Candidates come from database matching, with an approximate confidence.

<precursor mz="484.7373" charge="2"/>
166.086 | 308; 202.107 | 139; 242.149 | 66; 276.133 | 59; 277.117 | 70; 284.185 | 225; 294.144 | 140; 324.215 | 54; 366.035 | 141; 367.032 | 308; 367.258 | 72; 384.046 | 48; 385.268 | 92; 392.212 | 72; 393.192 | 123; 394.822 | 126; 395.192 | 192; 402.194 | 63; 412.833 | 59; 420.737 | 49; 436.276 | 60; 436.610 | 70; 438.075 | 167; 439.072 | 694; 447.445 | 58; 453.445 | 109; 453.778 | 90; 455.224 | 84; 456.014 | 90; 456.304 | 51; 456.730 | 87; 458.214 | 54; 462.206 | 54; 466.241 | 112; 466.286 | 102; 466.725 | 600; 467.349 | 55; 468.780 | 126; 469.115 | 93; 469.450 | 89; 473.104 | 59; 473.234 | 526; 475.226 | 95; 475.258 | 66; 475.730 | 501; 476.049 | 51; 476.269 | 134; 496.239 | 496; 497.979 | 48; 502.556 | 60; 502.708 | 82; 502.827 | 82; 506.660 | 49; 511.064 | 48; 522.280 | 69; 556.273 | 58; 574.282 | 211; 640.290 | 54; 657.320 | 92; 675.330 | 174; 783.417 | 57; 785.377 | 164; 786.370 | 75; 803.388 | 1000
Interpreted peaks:
803.388,b(7)
473.234,b(4)
475.730,p-H2O 2+
496.239,y(4)
166.086,y(1)
574.282,b(5)
395.192,y(3)
675.330,b(6)
785.377,b(7)-H2O
294.144,y(2)
393.192,b(7)-H2O 2+
657.320,b(6)-H2O
455.224,b(4)-H2O
277.117,y(2)-NH3
402.194,b(7) 2+
276.133,y(2)-H2O
556.273,b(5)-H2O
Top candidate: KSQETTQF
Probability: 0.50
Other contenders: IQSGSTTQF [0.35]

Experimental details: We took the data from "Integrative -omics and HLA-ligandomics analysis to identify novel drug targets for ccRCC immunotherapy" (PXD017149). Species: Homo sapiens. Recorded for this sample: material: tumor tissue; clinical group: clear cell renal cell carcinoma; extract: HLA class I peptides (W6/32 immunoprecipitation). The spectra come from peptides that were not subjected to protease digestion. Instrument and fragmentation method: LTQ Orbitrap, CID.